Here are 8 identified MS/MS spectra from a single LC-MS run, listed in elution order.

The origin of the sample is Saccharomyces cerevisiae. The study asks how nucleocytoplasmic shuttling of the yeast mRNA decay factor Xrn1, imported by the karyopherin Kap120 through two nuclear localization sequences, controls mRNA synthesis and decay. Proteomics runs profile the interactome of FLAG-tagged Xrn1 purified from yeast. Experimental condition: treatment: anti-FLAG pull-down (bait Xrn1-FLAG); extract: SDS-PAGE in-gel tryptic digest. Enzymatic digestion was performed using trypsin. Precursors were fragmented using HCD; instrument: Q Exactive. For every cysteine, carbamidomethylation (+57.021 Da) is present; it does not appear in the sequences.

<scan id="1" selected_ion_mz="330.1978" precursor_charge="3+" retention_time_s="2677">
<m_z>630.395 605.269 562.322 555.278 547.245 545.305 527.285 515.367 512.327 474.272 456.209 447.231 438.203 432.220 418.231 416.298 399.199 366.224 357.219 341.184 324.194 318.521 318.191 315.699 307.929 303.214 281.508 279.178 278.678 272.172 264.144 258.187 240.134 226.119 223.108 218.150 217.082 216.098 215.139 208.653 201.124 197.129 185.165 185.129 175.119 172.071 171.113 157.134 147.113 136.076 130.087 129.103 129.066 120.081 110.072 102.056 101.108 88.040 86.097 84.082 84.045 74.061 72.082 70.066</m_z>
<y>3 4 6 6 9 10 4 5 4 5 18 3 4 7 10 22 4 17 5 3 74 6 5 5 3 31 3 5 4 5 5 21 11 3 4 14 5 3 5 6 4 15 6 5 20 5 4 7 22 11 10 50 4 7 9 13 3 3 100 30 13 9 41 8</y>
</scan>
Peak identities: 175.119 is y1, 303.214 is y2, 416.298 is y3, 208.653 is y3(2+), 515.367 is y4, 258.187 is y4(2+), 630.395 is y5, 315.699 is y5(2+), 366.224 is y6(2+), 357.219 is y6-H2O(2+), 240.134 is b2-H2O, 341.184 is b3-H2O, 456.209 is b4-H2O, 555.278 is b5-H2O, 102.056 is a1, 324.194 is precursor-H2O(3+), 217.082 is int TD, 72.082 is imm(V), 74.061 is imm(T), 84.045 is imm(E-H2O), 84.082 is imm(K-NH3), 86.097 is imm(L/I), 88.040 is imm(D), 101.108 is imm(K)
Interpretation: EKTDVIKR [99%]
Modifications: none
Formula: C42H77N13O14
Error: +0.3 ppm
Residues the ladder does not order: E1-K2

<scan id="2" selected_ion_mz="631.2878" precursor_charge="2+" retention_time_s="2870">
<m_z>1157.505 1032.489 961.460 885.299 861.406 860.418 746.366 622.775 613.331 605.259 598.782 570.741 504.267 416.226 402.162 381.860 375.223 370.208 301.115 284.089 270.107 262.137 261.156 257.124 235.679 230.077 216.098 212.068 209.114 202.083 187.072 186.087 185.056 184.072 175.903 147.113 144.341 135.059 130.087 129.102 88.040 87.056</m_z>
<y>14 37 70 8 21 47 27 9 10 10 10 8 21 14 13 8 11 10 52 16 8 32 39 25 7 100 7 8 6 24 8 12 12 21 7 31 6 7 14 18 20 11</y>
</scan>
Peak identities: 147.113 is y1, 262.137 is y2, 375.223 is y3, 504.267 is y4, 746.366 is y6, 860.418 is y7, 961.460 is y8, 1032.489 is y9, 230.077 is b2, 301.115 is b3, 402.162 is b4, 129.102 is y1-H2O, 130.087 is y1-NH3, 212.068 is b2-H2O, 284.089 is b3-NH3, 87.056 is a1, 202.083 is a2, 622.775 is precursor-NH3(2+), 187.072 is int DA, 216.098 is int TN, 88.040 is imm(D)
Interpretation: NDATNNQELDK [99%]
Modifications: none
Formula: C49H80N16O23
Error: +2.2 ppm
Residues the ladder does not order: N1-D2, N6-Q7

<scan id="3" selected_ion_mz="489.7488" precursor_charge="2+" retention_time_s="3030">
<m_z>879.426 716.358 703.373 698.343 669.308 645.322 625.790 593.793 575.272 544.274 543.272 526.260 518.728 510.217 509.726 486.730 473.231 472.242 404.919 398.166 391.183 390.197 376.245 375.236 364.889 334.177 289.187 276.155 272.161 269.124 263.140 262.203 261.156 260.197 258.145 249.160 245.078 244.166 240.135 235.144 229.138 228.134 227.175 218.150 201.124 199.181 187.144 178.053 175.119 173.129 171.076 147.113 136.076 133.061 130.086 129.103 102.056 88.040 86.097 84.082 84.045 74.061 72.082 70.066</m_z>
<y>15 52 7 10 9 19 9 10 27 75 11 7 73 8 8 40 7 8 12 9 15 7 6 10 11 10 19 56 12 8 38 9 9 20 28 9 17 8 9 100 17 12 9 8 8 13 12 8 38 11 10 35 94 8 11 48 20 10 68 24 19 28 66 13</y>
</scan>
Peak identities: 147.113 is y1, 276.155 is y2, 390.197 is y3, 544.274 is y5, 645.322 is y6, 716.358 is y7, 879.426 is y8, 263.140 is b2, 334.177 is b3, 129.103 is y1-H2O, 130.086 is y1-NH3, 258.145 is y2-H2O, 526.260 is y5-H2O, 698.343 is y7-H2O, 235.144 is a2, 269.124 is int PGN, 398.166 is int PGNE, 70.066 is imm(P), 72.082 is imm(V), 74.061 is imm(T), 84.045 is imm(E-H2O), 84.082 is imm(K-NH3), 102.056 is imm(E), 136.076 is imm(Y)
Interpretation: VYATPGNEK [99%]
Modifications: none
Formula: C43H67N11O15
Error: +1.3 ppm
Residues the ladder does not order: P5-G6

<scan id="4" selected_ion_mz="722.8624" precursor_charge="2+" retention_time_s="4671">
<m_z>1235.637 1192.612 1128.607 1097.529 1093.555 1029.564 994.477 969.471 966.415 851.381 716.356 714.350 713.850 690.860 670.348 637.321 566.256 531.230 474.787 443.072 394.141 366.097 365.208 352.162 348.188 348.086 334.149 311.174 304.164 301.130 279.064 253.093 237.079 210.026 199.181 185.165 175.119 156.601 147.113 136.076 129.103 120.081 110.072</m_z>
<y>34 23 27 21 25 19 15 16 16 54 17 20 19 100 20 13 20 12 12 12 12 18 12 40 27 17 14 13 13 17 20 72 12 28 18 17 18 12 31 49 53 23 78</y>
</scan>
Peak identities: 147.113 is y1, 348.188 is y4, 1093.555 is y11, 253.093 is b2, 352.162 is b3, 566.256 is b5, 1097.529 is b10, 129.103 is y1-H2O, 1029.564 is y11-CH4SO, 334.149 is b3-H2O, 690.860 is precursor-CH4SO(2+), 713.850 is precursor-H2O(2+), 714.350 is precursor-NH3(2+), 110.072 is imm(H)
Interpretation: HDVVDM(ox)ITGIGGSK [90%]
Modifications: oxidation on M6
Formula: C60H101N17O22S
Error: +5.2 ppm
Residues the ladder does not order: H1-D2, V4-D5, M6-I10, G11-S13

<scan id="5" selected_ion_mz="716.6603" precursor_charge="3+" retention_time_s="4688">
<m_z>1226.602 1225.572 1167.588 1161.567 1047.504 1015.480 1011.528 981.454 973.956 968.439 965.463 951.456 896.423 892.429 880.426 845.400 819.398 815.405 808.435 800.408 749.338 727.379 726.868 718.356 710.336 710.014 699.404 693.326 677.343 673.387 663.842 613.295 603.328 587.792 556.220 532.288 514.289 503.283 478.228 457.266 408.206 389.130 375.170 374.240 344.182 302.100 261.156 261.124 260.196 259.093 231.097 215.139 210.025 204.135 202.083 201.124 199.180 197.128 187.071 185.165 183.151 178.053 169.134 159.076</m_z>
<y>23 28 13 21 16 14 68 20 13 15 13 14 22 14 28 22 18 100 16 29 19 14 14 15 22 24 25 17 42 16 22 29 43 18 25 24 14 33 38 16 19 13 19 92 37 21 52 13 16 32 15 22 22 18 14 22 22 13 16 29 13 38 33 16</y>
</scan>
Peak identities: 260.196 is y2, 965.463 is y8, 1225.572 is y10, 613.295 is y10(2+), 677.343 is y11(2+), 726.868 is y12(2+), 800.408 is y13(2+), 880.426 is y14(2+), 981.454 is y16(2+), 187.071 is b2, 302.100 is b3, 389.130 is b4, 344.182 is y6-NH3(2+), 718.356 is y12-NH3(2+), 159.076 is a2
Interpretation: ADDSCFVKPYM(ox)NDETVIK [99%]
Modifications: oxidation on M11
Formula: C92H142N22O33S2
Error: +1.8 ppm
Residues the ladder does not order: A1-D2, P9-Y10, M11-V16, I17-K18

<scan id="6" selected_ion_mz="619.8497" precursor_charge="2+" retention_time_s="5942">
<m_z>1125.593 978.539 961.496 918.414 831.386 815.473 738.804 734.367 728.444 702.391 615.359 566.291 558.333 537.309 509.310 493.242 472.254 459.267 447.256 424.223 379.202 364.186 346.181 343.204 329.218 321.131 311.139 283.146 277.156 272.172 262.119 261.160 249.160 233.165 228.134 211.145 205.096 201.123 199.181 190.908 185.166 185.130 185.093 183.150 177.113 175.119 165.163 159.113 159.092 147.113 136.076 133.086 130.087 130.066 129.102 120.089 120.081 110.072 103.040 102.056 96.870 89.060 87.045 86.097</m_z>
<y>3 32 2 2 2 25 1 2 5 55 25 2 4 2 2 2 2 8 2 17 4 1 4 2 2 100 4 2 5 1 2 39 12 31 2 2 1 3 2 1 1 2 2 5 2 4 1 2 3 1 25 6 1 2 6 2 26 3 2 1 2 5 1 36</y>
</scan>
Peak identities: 175.119 is y1, 346.181 is y3, 459.267 is y4, 558.333 is y5, 615.359 is y6, 702.391 is y7, 815.473 is y8, 978.539 is y9, 261.160 is b2, 424.223 is b3, 537.309 is b4, 233.165 is a2, 509.310 is a4, 201.123 is int LS, 228.134 is int IN, 249.160 is int YL-CO, 277.156 is int YL, 283.146 is int FY-CO, 311.139 is int FY, 364.186 is int YLS, 86.097 is imm(L/I), 120.081 is imm(F), 136.076 is imm(Y)
Interpretation: LFYLSGVINGR [99%]
Modifications: none
Formula: C58H91N15O15
Error: +2.4 ppm
Residues the ladder does not order: L1-F2, N9-G10

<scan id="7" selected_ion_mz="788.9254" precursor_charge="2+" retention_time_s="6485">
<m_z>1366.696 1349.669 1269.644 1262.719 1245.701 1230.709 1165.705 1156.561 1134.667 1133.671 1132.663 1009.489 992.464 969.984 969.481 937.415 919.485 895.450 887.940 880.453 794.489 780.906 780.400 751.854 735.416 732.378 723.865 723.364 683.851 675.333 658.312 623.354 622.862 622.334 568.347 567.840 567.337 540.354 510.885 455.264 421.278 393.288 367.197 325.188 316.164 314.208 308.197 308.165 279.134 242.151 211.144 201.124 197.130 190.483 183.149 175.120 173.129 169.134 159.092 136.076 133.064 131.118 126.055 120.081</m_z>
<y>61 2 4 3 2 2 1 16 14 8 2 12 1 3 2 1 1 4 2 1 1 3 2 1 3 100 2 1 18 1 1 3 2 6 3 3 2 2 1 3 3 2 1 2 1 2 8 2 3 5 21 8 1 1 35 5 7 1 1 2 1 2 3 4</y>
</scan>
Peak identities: 175.120 is y1, 622.334 is y5, 735.416 is y6, 895.450 is y7, 1009.489 is y8, 1269.644 is y10, 1366.696 is y11, 683.851 is y11(2+), 732.378 is y12(2+), 211.144 is b2, 308.197 is b3, 421.278 is b4, 568.347 is b5, 992.464 is y8-NH3, 1349.669 is y11-NH3, 675.333 is y11-NH3(2+), 723.865 is y12-NH3(2+), 183.149 is a2, 393.288 is a4, 540.354 is a5, 780.400 is precursor-NH3(2+), 173.129 is int LS-CO, 201.124 is int LS, 455.264 is int PPLF, 120.081 is imm(F), 780.906 is precursor-NH3(2+) M+1
Interpretation: LPPLFNCLSNFVR [90%]
Modifications: only the fixed ones
Formula: C73H113N19O18S
Error: +8.3 ppm
Residues the ladder does not order: S9-V12

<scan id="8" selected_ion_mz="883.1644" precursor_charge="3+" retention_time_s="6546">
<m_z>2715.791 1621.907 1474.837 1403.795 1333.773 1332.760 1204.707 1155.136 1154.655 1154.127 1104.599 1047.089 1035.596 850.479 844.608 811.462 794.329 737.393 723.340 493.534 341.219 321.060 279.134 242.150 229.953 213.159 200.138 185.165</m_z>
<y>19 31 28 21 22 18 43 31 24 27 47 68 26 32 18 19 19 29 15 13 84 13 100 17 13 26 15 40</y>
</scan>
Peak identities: 737.393 is y6, 850.479 is y7, 1204.707 is y11, 1332.760 is y12, 1403.795 is y13, 1474.837 is y14, 1621.907 is y15, 811.462 is y15(2+), 1047.089 is y19(2+), 1104.599 is y20(2+), 1154.127 is y21(2+), 213.159 is b2, 341.219 is b3, 185.165 is a2, 242.150 is int LQ, 1333.773 is y12 M+1
Interpretation: VLQVDPFNIFAAQGLAIIFAESKR [90%]
Modifications: none
Formula: C124H195N31O33
Error: +6.8 ppm
Residues the ladder does not order: V1-L2, P6-I9, G14-I17, F19-R24